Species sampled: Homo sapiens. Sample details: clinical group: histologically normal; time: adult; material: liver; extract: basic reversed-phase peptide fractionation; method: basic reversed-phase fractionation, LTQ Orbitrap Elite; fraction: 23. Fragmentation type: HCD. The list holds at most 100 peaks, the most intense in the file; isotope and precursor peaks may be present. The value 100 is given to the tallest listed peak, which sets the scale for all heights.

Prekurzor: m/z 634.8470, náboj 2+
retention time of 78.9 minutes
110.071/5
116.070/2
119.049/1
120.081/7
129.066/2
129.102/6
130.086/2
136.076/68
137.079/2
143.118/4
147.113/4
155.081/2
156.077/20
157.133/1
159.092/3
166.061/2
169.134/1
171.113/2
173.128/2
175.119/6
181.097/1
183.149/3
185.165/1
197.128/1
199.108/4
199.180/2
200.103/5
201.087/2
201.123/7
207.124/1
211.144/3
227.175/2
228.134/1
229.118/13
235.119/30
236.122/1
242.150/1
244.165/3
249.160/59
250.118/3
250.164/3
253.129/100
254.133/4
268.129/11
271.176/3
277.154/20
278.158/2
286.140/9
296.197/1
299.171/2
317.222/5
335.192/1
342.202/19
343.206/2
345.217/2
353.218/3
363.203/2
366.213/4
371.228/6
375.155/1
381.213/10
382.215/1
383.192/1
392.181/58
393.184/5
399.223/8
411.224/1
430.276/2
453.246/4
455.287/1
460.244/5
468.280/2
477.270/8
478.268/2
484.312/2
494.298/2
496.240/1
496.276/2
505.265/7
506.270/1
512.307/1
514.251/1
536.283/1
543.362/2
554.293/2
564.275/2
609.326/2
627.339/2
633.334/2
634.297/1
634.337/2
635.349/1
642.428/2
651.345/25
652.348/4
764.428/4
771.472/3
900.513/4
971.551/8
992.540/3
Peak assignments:
  253.129 y(2)
  136.076 Imm-Y
  249.160 a(2)
  392.181 b(3)
  235.119 y(2)-H2O
  651.345 y(6)
  156.077 y(1)
  277.154 b(2)
  342.202 int. IDL
  229.118 int. ID
  268.129 int. PTS-H2O
  286.140 int. PTS
  399.223 int. LPTS
  477.270 a(4)
  201.123 int. SL
  505.265 b(4)
  393.184 b(3) isotope
  110.071 Imm-H
  254.133 y(2) isotope
  652.348 y(6) isotope
  199.108 int. PT
  453.246 y(4)
  764.428 y(7)
  366.213 y(3)
  183.149 int. LP-CO
  211.144 int. LP
  250.164 a(2) isotope
  992.540 y(9)
  171.113 int. PT-CO
  496.276 int. PTSLP
  137.079 Imm-Y isotope
  554.293 y(5)
  227.175 int. LL
  199.180 int. LL-CO
  343.206 int. IDL isotope
  173.128 int. SL-CO
  278.158 b(2) isotope
  236.122 y(2)-H2O isotope
  181.097 int. PT-H2O
  506.270 b(4) isotope
  455.287 int. IDLL
  536.283 y(5)-H2O
Proposed peptide: YIDLLPTSLPH
Match probability: 50%
Other contenders: YIDLIPTSLPH, 50%